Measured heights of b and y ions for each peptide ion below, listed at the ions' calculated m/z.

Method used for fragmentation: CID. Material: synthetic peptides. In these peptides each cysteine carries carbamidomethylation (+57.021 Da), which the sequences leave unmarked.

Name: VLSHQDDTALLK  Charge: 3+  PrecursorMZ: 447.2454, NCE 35
213.160 70 [b2+]
398.185 10 [b7++]
520.772 20 [y9++]
545.366 30 [y5+]
564.288 999 [y10++]
620.830 230 [y11++]
903.478 10 [y8+]

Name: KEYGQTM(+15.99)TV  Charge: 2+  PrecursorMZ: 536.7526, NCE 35
219.134 210 [y2+]
239.618 100 [b4++]
258.145 40 [b2+]
366.169 90 [y3+]
421.208 200 [b3+]
427.689 30 [b7++]
467.217 460 [y4+]
478.230 999 [b4+]
595.276 20 [y5+]
606.288 599 [b5+]
652.297 140 [y6+]
707.336 140 [b6+]
815.360 140 [y7+]
854.371 420 [b7+]
955.419 140 [b8+]

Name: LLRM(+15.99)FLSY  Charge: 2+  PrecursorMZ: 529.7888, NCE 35
182.081 270 [y1+]
227.175 40 [b2+]
269.113 639 [y2+]
339.194 20 [b5++]
382.197 210 [y3+]
383.277 100 [b3+]
395.736 80 [b6++]
416.705 60 [y6++]
439.252 340 [b7++]
676.301 20 [y5+]
677.380 140 [b5+]
790.464 999 [b6+]
832.402 130 [y6+]
877.496 390 [b7+]
945.486 10 [y7+]

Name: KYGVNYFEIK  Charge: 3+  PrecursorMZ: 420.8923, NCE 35
130.602 40 [y2++]
147.113 80 [y1+]
195.123 20 [y3++]
224.631 20 [b4++]
260.197 180 [y2+]
268.658 230 [y4++]
281.653 260 [b5++]
292.166 50 [b2+]
349.187 579 [b3+]
350.189 330 [y5++]
363.184 450 [b6++]
389.239 789 [y3+]
407.211 300 [y6++]
436.719 120 [b7++]
448.255 320 [b4+]
456.745 10 [y7++]
485.256 40 [y8++]
501.240 100 [b8++]
536.308 999 [y4+]
557.782 100 [b9++]
562.298 440 [b5+]
566.787 70 [y9++]
699.371 330 [y5+]
725.362 150 [b6+]
813.414 10 [y6+]
969.504 10 [y8+]

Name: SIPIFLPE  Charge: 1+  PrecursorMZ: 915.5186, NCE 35
358.197 186 [y3+]
505.266 68 [y4+]
558.329 186 [b5+]
671.413 999 [b6+]
715.403 610 [y6+]
768.465 17 [b7+]

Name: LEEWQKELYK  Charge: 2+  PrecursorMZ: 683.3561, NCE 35
243.134 173 [b2+]
310.176 247 [y2+]
372.177 160 [b3+]
404.732 25 [y6++]
407.708 25 [b6++]
423.260 271 [y3+]
472.230 62 [b7++]
497.771 123 [y7++]
528.772 49 [b8++]
552.303 345 [y4+]
558.256 111 [b4+]
562.293 999 [y8++]
610.303 99 [b9++]
626.814 456 [y9++]
686.314 37 [b5+]
808.456 284 [y6+]
814.409 99 [b6+]
943.452 259 [b7+]
994.536 555 [y7+]
1056.536 493 [b8+]
1123.578 358 [y8+]
1219.599 382 [b9+]
1252.621 12 [y9+]

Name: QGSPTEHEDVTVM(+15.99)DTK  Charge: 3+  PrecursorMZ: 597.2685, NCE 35
248.160 110 [y2+]
305.149 10 [y5++]
355.673 80 [y6++]
363.187 20 [y3+]
405.207 30 [y7++]
491.199 10 [b9++]
510.223 130 [y4+]
527.242 10 [y9++]
540.733 30 [b10++]
591.257 999 [b11++]
609.291 130 [y5+]
660.293 30 [y11++]
710.339 320 [y6+]
759.343 140 [y13++]
771.822 60 [b14++]
802.859 90 [y14++]
809.407 70 [y7+]
822.346 30 [b15++]
831.370 40 [y15++]
924.434 50 [y8+]
1053.477 20 [y9+]

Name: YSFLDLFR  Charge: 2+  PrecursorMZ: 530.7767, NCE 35
175.119 40 [y1+]
251.103 290 [b2+]
322.187 120 [y2+]
398.171 120 [b3+]
405.729 190 [y6++]
435.271 210 [y3+]
449.245 20 [y7++]
511.255 180 [b4+]
550.298 639 [y4+]
626.282 130 [b5+]
663.382 470 [y5+]
739.366 60 [b6+]
810.451 999 [y6+]
886.435 40 [b7+]
897.483 170 [y7+]

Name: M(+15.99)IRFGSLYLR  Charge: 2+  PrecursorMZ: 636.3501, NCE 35
708.350 666 [b6+]
855.472 999 [y7+]
984.497 666 [b8+]
1097.581 666 [b9+]

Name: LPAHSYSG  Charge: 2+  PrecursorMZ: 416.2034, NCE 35
163.071 450 [y2+]
211.144 90 [b2+]
282.181 10 [b3+]
326.135 130 [y3+]
335.171 90 [b6++]
359.661 999 [y7++]
378.687 739 [b7++]
506.272 130 [b5+]
550.226 50 [y5+]
621.263 320 [y6+]
669.336 829 [b6+]
718.315 759 [y7+]
756.367 130 [b7+]

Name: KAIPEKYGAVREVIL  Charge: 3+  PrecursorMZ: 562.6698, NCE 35
245.186 19 [y2+]
313.223 37 [b3+]
415.742 19 [b7++]
539.319 19 [b5+]
574.345 74 [y10++]
667.414 55 [b6+]
671.878 37 [b12++]
687.393 444 [y12++]
721.412 278 [b13++]
728.466 37 [y6+]
743.935 185 [y13++]
777.954 999 [b14++]
779.454 296 [y14++]
856.525 55 [y8+]
1019.588 37 [y9+]

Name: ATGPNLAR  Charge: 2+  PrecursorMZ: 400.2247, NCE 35
173.092 270 [b2+]
175.119 40 [y1+]
246.156 120 [y2+]
285.672 110 [y5++]
314.182 999 [y6++]
359.240 30 [y3+]
364.706 220 [y7++]
473.283 30 [y4+]
554.293 40 [b6+]
570.336 150 [y5+]
625.330 20 [b7+]
627.357 929 [y6+]

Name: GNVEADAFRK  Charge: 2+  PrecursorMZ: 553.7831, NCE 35
172.072 210 [b2+]
271.140 230 [b3+]
303.214 90 [y2+]
354.195 60 [y6++]
400.183 130 [b4+]
418.717 210 [y7++]
450.282 220 [y3+]
468.251 839 [y8++]
471.220 80 [b5+]
480.730 40 [b9++]
521.319 749 [y4+]
525.272 120 [y9++]
586.247 130 [b6+]
636.346 549 [y5+]
657.284 20 [b7+]
707.383 999 [y6+]
804.352 20 [b8+]
836.426 849 [y7+]
935.495 120 [y8+]
960.453 170 [b9+]

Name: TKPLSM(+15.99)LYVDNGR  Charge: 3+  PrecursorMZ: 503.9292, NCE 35
173.595 10 [y3++]
175.119 40 [y1+]
230.150 190 [b2+]
231.109 10 [y4++]
232.140 30 [y2+]
264.163 10 [b5++]
280.643 110 [y5++]
337.681 80 [b6++]
346.183 100 [y3+]
362.175 210 [y6++]
394.223 180 [b7++]
418.717 80 [y7++]
440.287 220 [b4+]
461.210 999 [y4+]
475.754 719 [b8++]
492.234 140 [y8++]
525.289 150 [b9++]
527.319 10 [b5+]
535.750 40 [y9++]
560.279 969 [y5+]
582.802 80 [b10++]
639.824 30 [b11++]
640.819 699 [y11++]
674.354 80 [b6+]
704.866 20 [y12++]
723.342 320 [y6+]
787.438 210 [b7+]
836.426 70 [y7+]
950.502 90 [b8+]